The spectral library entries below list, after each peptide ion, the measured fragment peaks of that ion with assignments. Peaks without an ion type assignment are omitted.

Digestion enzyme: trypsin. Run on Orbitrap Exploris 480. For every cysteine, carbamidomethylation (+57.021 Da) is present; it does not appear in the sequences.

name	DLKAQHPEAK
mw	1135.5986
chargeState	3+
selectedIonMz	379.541
|| MZ || rel. int. % || Annotation ||
|| 110.071 || 52 || H immonium ||
|| 129.102 || 100 || y1-H2O ||
|| 130.086 || 18 || y1-NH3 ||
|| 147.113 || 19 || y1 ||
|| 199.108 || 6 || PE-CO internal ||
|| 200.103 || 5 || AQ internal ||
|| 200.140 || 7 || y2-H2O ||
|| 201.123 || 75 || a2 ||
|| 218.150 || 31 || y2 ||
|| 222.627 || 20 || y4++ ||
|| 227.102 || 16 || PE internal ||
|| 229.119 || 6 || b2 ||
|| 329.182 || 7 || y3-H2O ||
|| 337.162 || 6 || AQH internal ||
|| 341.200 || 7 || y9+++ ||
|| 347.190 || 7 || y3 ||
|| 390.705 || 12 || y7++ ||
|| 444.245 || 31 || y4 ||
|| 446.240 || 6 || y8-NH3++ ||
|| 454.749 || 16 || y8++ ||
|| 465.257 || 10 || KAQH internal ||
|| 581.306 || 9 || y5 ||
|| 691.350 || 6 || y6-H2O ||
|| 693.368 || 7 || b6 ||
|| 780.401 || 9 || y7 ||
Match confidence: 0.99

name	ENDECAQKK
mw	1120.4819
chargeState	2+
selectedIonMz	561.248
|| MZ || rel. int. % || Annotation ||
|| 101.071 || 11 || Q immonium ||
|| 102.055 || 83 || a1 ||
|| 129.102 || 74 || y1-H2O ||
|| 130.086 || 42 || y1-NH3 ||
|| 133.043 || 26 || C(cam) immonium ||
|| 147.113 || 68 || y1 ||
|| 216.098 || 12 || a2 ||
|| 226.083 || 76 || b2-H2O ||
|| 244.096 || 13 || b2 ||
|| 245.076 || 22 || DE internal ||
|| 257.198 || 11 || y2-H2O ||
|| 275.208 || 53 || y2 ||
|| 341.110 || 52 || b3-H2O ||
|| 360.134 || 23 || CAQ internal ||
|| 373.187 || 37 || y6-H2O++ ||
|| 382.193 || 16 || y6++ ||
|| 385.256 || 12 || y3-H2O ||
|| 386.241 || 19 || y3-NH3 ||
|| 403.267 || 16 || y3 ||
|| 439.706 || 24 || y7++ ||
|| 470.150 || 24 || b4-H2O ||
|| 474.304 || 46 || y4 ||
|| 488.226 || 13 || CAQK internal ||
|| 496.727 || 27 || y8++ ||
|| 552.244 || 100 || precursor-H2O++ ||
|| 617.308 || 13 || y5-NH3 ||
|| 634.336 || 81 || y5 ||
|| 745.368 || 21 || y6-H2O ||
|| 763.377 || 51 || y6 ||
|| 878.405 || 80 || y7 ||
|| 992.449 || 13 || y8 ||
Match confidence: 0.99